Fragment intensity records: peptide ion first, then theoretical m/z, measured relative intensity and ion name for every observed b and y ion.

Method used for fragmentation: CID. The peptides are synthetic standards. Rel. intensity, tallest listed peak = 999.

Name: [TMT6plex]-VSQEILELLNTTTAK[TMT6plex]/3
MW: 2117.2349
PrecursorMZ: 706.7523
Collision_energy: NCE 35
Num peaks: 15
375.73 34 y5(2+)
376.28 999 y1
447.31 610 y2
489.30 17 y7(2+)
548.36 254 y3
649.41 169 y4
673.37 34 b4
750.46 51 y5
786.46 85 b5
864.50 898 y6
899.54 34 b6
1028.58 51 b7
1141.67 34 b8
1254.75 34 b9
1368.79 17 b10

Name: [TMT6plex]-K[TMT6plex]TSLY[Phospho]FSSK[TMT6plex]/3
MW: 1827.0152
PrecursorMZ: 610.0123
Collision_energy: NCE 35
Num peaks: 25
188.64 10 y1(2+)
294.22 300 b1(2+)
344.74 639 b2(2+)
376.28 310 y1
388.26 999 b3(2+)
444.80 899 b4(2+)
463.31 480 y2
470.72 30 y5(2+)
527.26 90 y6(2+)
550.34 769 y3
566.31 659 b5(2+)
587.43 180 b1
639.85 260 b6(2+)
683.36 120 b7(2+)
688.48 70 b2
697.41 789 y4
726.88 110 b8(2+)
775.51 50 b3
888.59 50 b4
940.44 340 y5
1053.52 300 y6
1131.62 20 b5
1140.55 210 y7
1241.60 90 y8
1278.69 10 b6

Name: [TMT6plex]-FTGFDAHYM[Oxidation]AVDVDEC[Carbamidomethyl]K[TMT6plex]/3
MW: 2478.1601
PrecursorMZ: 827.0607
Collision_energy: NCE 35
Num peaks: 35
376.28 130 y1
377.24 30 b1
478.29 10 b2
503.25 230 b7(2+)
535.31 30 b3
536.31 130 y2
582.79 10 y8(2+)
584.78 270 b8(2+)
656.31 20 y9(2+)
658.30 270 b9(2+)
665.35 190 y3
682.38 30 b4
693.82 360 b10(2+)
737.84 70 y10(2+)
743.36 300 b11(2+)
780.38 320 y4
797.40 579 b5
800.87 300 b12(2+)
806.37 999 y11(2+)
841.89 220 y12(2+)
850.40 120 b13(2+)
868.44 210 b6
879.44 210 y5
899.40 10 y13(2+)
907.92 190 b14(2+)
972.94 100 y14(2+)
994.47 450 y6
1005.50 150 b7
1051.97 30 y16(2+)
1052.45 70 b16(2+)
1093.54 190 y7
1164.58 170 y8
1168.56 30 b8
1311.61 110 y9
1474.68 60 y10

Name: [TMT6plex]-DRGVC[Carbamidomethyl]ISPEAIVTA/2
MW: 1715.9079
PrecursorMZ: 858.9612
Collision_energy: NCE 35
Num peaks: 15
345.20 20 b1
509.27 10 b7(2+)
622.32 240 b9(2+)
657.39 500 b4
700.39 100 y7
714.38 999 b11(2+)
763.91 949 b12(2+)
814.44 320 b13(2+)
930.50 60 b6
1017.53 80 b7
1243.63 30 b9
1314.67 50 b10
1372.73 20 y13
1427.75 60 b11
1526.82 20 b12

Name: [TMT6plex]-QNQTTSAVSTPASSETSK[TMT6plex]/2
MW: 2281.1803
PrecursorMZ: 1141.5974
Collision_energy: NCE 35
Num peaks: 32
358.23 30 b1
376.28 40 y1
463.31 40 y2
472.27 30 b2
564.36 110 y3
600.33 60 b3
693.40 30 y4
701.38 80 b4
780.43 80 y5
802.43 100 b5
867.46 140 y6
889.46 100 b6
938.50 30 y7
960.49 290 b7
1035.55 999 y8
1059.56 579 b8
1146.60 80 b9
1223.63 599 y10
1247.64 270 b10
1322.70 220 y11
1393.74 100 y12
1415.73 70 b12
1480.77 130 y13
1502.76 60 b13
1581.82 100 y14
1589.80 30 b14
1682.86 90 y15
1718.84 80 b15
1810.92 20 y16
1819.89 30 b16
1906.92 30 b17
1924.97 50 y17

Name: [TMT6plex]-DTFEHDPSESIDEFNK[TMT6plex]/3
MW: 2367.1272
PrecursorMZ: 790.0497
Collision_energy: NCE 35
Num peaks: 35
345.20 40 b1
376.28 160 y1
430.21 110 b5(2+)
446.24 30 b2
487.72 749 b6(2+)
490.32 420 y2
497.77 20 y6(2+)
536.25 80 b7(2+)
579.77 120 b8(2+)
593.31 80 b3
637.39 490 y3
644.29 559 b9(2+)
687.80 380 b10(2+)
697.85 619 y10(2+)
722.36 330 b4
744.35 160 b11(2+)
755.37 80 y11(2+)
766.43 420 y4
801.86 529 b12(2+)
823.90 70 y12(2+)
859.41 280 b5
866.38 829 b13(2+)
881.46 969 y5
939.92 410 b14(2+)
974.44 999 b6
994.54 180 y6
996.94 240 b15(2+)
1012.48 20 y15(2+)
1071.49 10 b7
1081.57 310 y7
1210.62 50 y8
1287.57 20 b9
1297.65 40 y9
1394.70 180 y10
1509.73 20 y11

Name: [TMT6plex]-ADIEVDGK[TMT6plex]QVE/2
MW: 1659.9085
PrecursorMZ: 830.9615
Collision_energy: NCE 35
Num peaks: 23
301.21 90 b1
416.23 450 b2
452.75 10 y6(2+)
502.28 40 y7(2+)
529.32 130 b3
566.81 30 y8(2+)
623.35 30 y9(2+)
643.87 350 b8(2+)
658.36 310 b4
680.86 80 y10(2+)
707.90 769 b9(2+)
732.45 120 y4
757.43 949 b5
789.47 999 y5
872.46 979 b6
904.49 150 y6
929.48 30 b7
1003.56 190 y7
1132.60 140 y8
1245.69 240 y9
1286.74 30 b8
1360.72 70 y10
1414.79 30 b9

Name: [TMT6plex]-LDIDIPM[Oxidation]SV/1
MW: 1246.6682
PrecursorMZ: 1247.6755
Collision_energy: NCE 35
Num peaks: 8
449.21 20 y4
458.28 120 b2
571.37 60 b3
686.39 949 b4
799.48 999 b5
896.53 30 b6
1043.56 40 b7
1130.60 50 b8

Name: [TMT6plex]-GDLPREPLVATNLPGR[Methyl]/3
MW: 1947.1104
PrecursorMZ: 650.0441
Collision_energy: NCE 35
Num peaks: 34
189.13 20 y1
287.19 50 b1
343.21 100 y3
371.71 40 y7(2+)
384.73 10 b5(2+)
402.22 859 b2
456.29 60 y4
497.78 30 b7(2+)
515.30 250 b3
526.32 10 y10(2+)
570.34 90 y5
590.84 50 y11(2+)
603.86 110 b9(2+)
612.36 30 b4
639.37 30 b10(2+)
668.89 40 y12(2+)
671.38 160 y6
689.90 50 b11(2+)
717.41 60 y13(2+)
742.42 290 y7
746.92 400 b12(2+)
768.46 20 b5
773.96 999 y14(2+)
803.46 480 b13(2+)
831.47 30 y15(2+)
841.49 170 y8
851.99 20 b14(2+)
880.50 400 b15(2+)
897.50 589 b6
954.57 30 y9
1051.63 350 y10
1107.64 10 b8
1180.67 80 y11
1206.70 20 b9

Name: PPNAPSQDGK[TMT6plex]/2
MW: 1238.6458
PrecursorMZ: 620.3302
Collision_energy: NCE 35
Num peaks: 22
195.11 20 b2
309.16 260 b3
376.28 90 y1
380.19 290 b4
382.21 20 y5(2+)
430.74 639 y6(2+)
433.30 839 y2
466.26 150 y7(2+)
477.25 80 b5
523.28 80 y8(2+)
548.32 460 y3
564.28 150 b6
571.80 869 y9(2+)
676.38 90 y4
692.34 40 b7
763.41 140 y5
807.36 460 b8
860.47 999 y6
864.38 10 b9
931.50 170 y7
1045.55 50 y8
1142.60 20 y9

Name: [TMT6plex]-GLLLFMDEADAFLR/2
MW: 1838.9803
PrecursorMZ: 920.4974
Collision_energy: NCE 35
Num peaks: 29
287.19 70 b1
288.20 20 y2
400.28 330 b2
435.27 30 y3
506.31 999 y4
513.36 500 b3
534.24 10 y9(2+)
621.34 50 y5
626.44 509 b4
664.32 10 y11(2+)
692.37 230 y6
720.86 10 y12(2+)
773.51 380 b5
777.41 20 y13(2+)
821.42 679 y7
904.55 210 b6
936.44 140 y8
1019.58 679 b7
1067.48 240 y9
1148.62 180 b8
1214.55 450 y10
1219.66 70 b9
1327.64 290 y11
1334.69 799 b10
1405.72 100 b11
1440.72 170 y12
1552.79 80 b12
1553.80 120 y13
1665.88 100 b13

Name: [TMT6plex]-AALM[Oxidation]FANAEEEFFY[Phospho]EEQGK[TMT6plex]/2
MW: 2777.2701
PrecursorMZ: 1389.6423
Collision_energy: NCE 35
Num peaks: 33
433.30 240 y2
485.33 350 b3
561.36 190 y3
632.36 280 b4
690.40 300 y4
743.33 30 y9(2+)
779.43 270 b5
819.44 300 y5
850.47 310 b6
872.37 30 y11(2+)
907.89 20 y12(2+)
964.51 430 b7
1000.43 70 y14(2+)
1035.55 400 b8
1062.47 539 y6
1073.96 60 y15(2+)
1147.48 150 y16(2+)
1164.59 490 b9
1204.02 80 y17(2+)
1209.54 480 y7
1239.54 70 y18(2+)
1293.63 490 b10
1356.61 999 y8
1422.68 410 b11
1485.65 180 y9
1569.75 300 b12
1614.69 220 y10
1716.81 300 b13
1743.74 150 y11
1814.77 440 y12
1928.82 410 y13
1959.84 110 b14
1999.85 210 y14